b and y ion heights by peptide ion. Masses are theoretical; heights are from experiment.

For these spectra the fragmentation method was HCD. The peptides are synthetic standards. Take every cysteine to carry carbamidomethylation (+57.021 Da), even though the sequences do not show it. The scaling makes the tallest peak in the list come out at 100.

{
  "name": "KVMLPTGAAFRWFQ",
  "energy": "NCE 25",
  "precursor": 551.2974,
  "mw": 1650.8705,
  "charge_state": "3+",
  "mz": [147.0764, 228.1707, 285.1776, 294.1448, 335.7014, 359.2112, 364.2122, 392.2005, 399.7307, 427.7190, 435.2493, 463.2376, 472.2952, 480.2242, 491.7483, 508.7835, 569.3480, 586.8340, 590.7985, 636.3253, 670.3956, 679.8737, 727.4171, 753.4080, 783.3937, 798.4542, 854.4308, 869.4913, 925.4679, 982.4894, 1083.5370],
  "rel_int": [100, 2, 4, 24, 6, 5, 9, 13, 28, 28, 19, 7, 34, 7, 9, 2, 3, 22, 13, 28, 16, 34, 52, 88, 76, 40, 48, 21, 6, 13, 3],
  "assignment": ["y1", "b2", "b5²⁺", "y2", "b6²⁺", "b3", "b7²⁺", "y5²⁺", "b8²⁺", "y6²⁺", "b9²⁺", "y7²⁺", "b4", "y3", "y8²⁺", "b10²⁺", "b5", "b11²⁺", "y10²⁺", "y4", "b6", "b12²⁺", "b7", "b13²⁺", "y5", "b8", "y6", "b9", "y7", "y8", "y9"]
}

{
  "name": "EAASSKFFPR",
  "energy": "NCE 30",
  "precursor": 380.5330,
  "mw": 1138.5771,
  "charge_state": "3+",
  "mz": [136.5895, 175.1190, 201.0870, 210.1237, 272.1717, 347.7054, 391.2214, 419.2401, 434.7374, 470.2560, 505.7745, 566.3085, 694.4035, 781.4355, 868.4676],
  "rel_int": [2, 17, 2, 1, 44, 15, 17, 37, 42, 23, 3, 100, 14, 12, 4],
  "assignment": ["y2²⁺", "y1", "b2", "y3²⁺", "y2", "y5²⁺", "y6²⁺", "y3", "y7²⁺", "y8²⁺", "y9²⁺", "y4", "y5", "y6", "y7"]
}

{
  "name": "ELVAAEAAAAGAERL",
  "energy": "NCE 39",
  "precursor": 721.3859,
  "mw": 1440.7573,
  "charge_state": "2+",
  "mz": [132.1019, 243.1339, 288.2030, 342.2024, 413.2395, 545.3042, 616.3413, 687.3784, 758.4155, 829.4526, 958.4952, 1029.5323, 1100.5695],
  "rel_int": [39, 100, 25, 17, 8, 27, 28, 28, 52, 62, 45, 51, 46],
  "assignment": ["y1", "b2", "y2", "b3", "b4", "y5", "y6", "y7", "y8", "y9", "y10", "y11", "y12"]
}

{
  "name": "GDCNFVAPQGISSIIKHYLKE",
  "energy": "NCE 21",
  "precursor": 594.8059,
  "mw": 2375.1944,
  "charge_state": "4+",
  "mz": [148.0604, 173.0557, 276.1554, 333.0863, 345.1845, 447.1293, 463.2697, 538.3068, 552.3028, 561.9858, 565.8320, 594.1977, 609.3481, 644.0314, 665.8901, 682.0457, 689.3617, 693.2661, 694.4008, 735.3893, 758.4301, 764.3032, 806.9565, 817.4567, 842.4750, 892.0093, 1046.4360],
  "rel_int": [1, 2, 1, 2, 1, 1, 1, 100, 4, 25, 1, 11, 3, 3, 2, 2, 1, 12, 13, 3, 5, 13, 46, 1, 13, 2, 1],
  "assignment": ["y1", "b2", "y2", "b3", "y5²⁺", "b4", "y12³⁺", "y14³⁺", "y4", "y15³⁺", "y9²⁺", "b5", "y10²⁺", "y17³⁺", "y11²⁺", "y18³⁺", "y5", "b6", "y12²⁺", "y19³⁺", "y13²⁺", "b7", "y14²⁺", "y6", "y15²⁺", "y16²⁺", "b10"]
}

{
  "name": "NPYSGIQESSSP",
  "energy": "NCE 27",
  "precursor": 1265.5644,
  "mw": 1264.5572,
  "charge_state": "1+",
  "mz": [212.1030, 375.1663, 462.1983, 519.2198, 632.3038, 634.2679, 747.3519, 760.3624, 804.3734, 889.4050, 891.4054, 976.4371, 1054.4688, 1063.4691, 1150.5011, 1151.5215],
  "rel_int": [9, 24, 22, 42, 100, 29, 7, 61, 4, 76, 14, 42, 7, 27, 50, 32],
  "assignment": ["b2", "b3", "b4", "b5", "b6", "y6", "y7", "b7", "y8", "b8", "y9", "b9", "y10", "b10", "b11", "y11"]
}

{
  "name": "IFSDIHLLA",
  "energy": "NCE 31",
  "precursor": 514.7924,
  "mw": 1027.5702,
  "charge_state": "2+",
  "mz": [203.1390, 261.1598, 357.1845, 413.7265, 453.2820, 463.2187, 566.3661, 681.3930, 713.3617, 768.4250, 826.4457, 915.4935],
  "rel_int": [19, 51, 11, 6, 50, 8, 17, 6, 84, 100, 58, 61],
  "assignment": ["y2", "b2", "b6²⁺", "b7²⁺", "y4", "b4", "y5", "y6", "b6", "y7", "b7", "y8"]
}

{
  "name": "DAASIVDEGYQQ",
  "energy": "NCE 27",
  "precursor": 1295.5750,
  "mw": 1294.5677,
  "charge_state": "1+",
  "mz": [147.0764, 187.0713, 258.1085, 275.1350, 345.1405, 438.1983, 458.2245, 495.2198, 557.2930, 624.2624, 672.3199, 739.2893, 801.3625, 838.3577, 858.3840, 951.4418, 1021.4473, 1038.4739, 1109.5110, 1149.5059],
  "rel_int": [7, 8, 85, 100, 55, 28, 93, 29, 86, 50, 43, 77, 52, 57, 79, 11, 46, 16, 6, 17],
  "assignment": ["y1", "b2", "b3", "y2", "b4", "y3", "b5", "y4", "b6", "y5", "b7", "y6", "b8", "y7", "b9", "y8", "b10", "y9", "y10", "b11"]
}

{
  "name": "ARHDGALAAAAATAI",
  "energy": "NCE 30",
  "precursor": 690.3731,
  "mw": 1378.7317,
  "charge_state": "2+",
  "mz": [132.1019, 203.1390, 228.1455, 304.1867, 361.1906, 365.2044, 375.2238, 396.7092, 432.2278, 446.2609, 467.7463, 480.2314, 503.2649, 517.2980, 538.7834, 589.3073, 608.2899, 624.8258, 721.3740, 792.4111, 863.4482, 934.4854, 1005.5225, 1076.5596, 1177.6073, 1248.6444],
  "rel_int": [4, 10, 1, 5, 4, 1, 2, 22, 60, 1, 100, 5, 84, 1, 32, 18, 3, 5, 6, 8, 11, 14, 15, 15, 3, 1],
  "assignment": ["y1", "y2", "b2", "y3", "b7²⁺", "b3", "y4", "b8²⁺", "b9²⁺", "y5", "b10²⁺", "b4", "b11²⁺", "y6", "b12²⁺", "b13²⁺", "b6", "b14²⁺", "b7", "b8", "b9", "b10", "b11", "b12", "b13", "b14"]
}

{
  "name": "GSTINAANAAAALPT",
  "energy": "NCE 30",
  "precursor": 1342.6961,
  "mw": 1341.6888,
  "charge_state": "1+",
  "mz": [217.1183, 544.2725, 615.3097, 728.3937, 800.3897, 871.4268, 942.4639, 1013.5010, 1126.5851],
  "rel_int": [32, 60, 40, 25, 100, 41, 59, 56, 50],
  "assignment": ["y2", "b6", "b7", "y8", "b9", "b10", "b11", "b12", "b13"]
}

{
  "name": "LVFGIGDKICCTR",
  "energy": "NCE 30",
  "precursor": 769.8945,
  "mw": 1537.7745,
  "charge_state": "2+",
  "mz": [175.1190, 213.1598, 360.2282, 417.2496, 436.1973, 505.2313, 561.7734, 590.2841, 596.2279, 663.8183, 709.3120, 713.3525, 837.4070, 943.5612, 952.4339, 1009.4554, 1103.5918, 1122.5394, 1179.5609, 1326.6293],
  "rel_int": [6, 21, 1, 17, 3, 10, 10, 27, 14, 100, 12, 19, 16, 2, 8, 54, 2, 9, 21, 22],
  "assignment": ["y1", "b2", "b3", "b4", "y3", "y8²⁺", "y9²⁺", "y10²⁺", "y4", "y11²⁺", "y5", "y12²⁺", "y6", "b9", "y7", "y8", "b10", "y9", "y10", "y11"]
}

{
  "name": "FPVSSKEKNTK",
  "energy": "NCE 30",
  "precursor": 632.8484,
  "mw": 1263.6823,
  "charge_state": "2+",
  "mz": [147.1128, 245.1284, 248.1605, 344.1969, 362.2034, 431.2289, 452.2504, 461.2536, 490.2984, 510.7878, 559.3142, 619.3409, 646.3559, 747.4359, 775.3985, 834.4680, 903.4935, 921.5000, 1017.5364, 1020.5684, 1117.6212, 1118.5841],
  "rel_int": [5, 25, 6, 12, 6, 3, 2, 6, 7, 12, 100, 6, 4, 5, 7, 8, 9, 38, 2, 31, 3, 4],
  "assignment": ["y1", "b2", "y2", "b3", "y3", "b4", "b8²⁺", "y8²⁺", "y4", "y9²⁺", "y10²⁺", "y5", "b6", "y6", "b7", "y7", "b8", "y8", "b9", "y9", "y10", "b10"]
}